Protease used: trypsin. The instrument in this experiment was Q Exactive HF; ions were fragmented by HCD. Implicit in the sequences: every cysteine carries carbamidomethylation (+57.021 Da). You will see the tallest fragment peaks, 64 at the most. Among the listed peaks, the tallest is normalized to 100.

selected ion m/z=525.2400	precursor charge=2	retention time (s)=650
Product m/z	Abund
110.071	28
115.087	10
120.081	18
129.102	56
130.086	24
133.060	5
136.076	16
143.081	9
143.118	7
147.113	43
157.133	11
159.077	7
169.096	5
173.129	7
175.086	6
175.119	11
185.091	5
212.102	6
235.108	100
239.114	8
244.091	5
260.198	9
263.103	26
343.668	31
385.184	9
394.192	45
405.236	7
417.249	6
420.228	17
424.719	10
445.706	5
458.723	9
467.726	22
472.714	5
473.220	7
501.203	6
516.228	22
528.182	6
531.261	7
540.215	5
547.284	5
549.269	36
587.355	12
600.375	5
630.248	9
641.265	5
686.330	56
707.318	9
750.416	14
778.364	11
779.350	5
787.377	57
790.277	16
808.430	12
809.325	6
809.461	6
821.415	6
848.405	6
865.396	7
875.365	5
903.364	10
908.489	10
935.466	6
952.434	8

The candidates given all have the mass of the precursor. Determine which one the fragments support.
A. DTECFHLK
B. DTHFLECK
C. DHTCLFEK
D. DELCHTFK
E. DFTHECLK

Candidate E. In terms of matched b and y ions, the counts are 5 for A, 5 for B, 3 for C, 3 for D and 14 for E.

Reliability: very strong
Peak identities: 147.11 (y1), 260.20 (y2), 420.23 (y3), 549.27 (y4), 686.33 (y5), 343.67 (y5^2), 787.38 (y6), 394.19 (y6^2), 467.73 (y7^2), 263.10 (b2), 501.20 (b4), 630.25 (b5), 790.28 (b6), 903.36 (b7), 129.10 (y1-18), 130.09 (y1-17), 531.26 (y4-18), 385.18 (y6-18^2), 458.72 (y7-18^2), 235.11 (a2), 239.11 (int(TH)), 110.07 (Imm-H), 120.08 (Imm-F)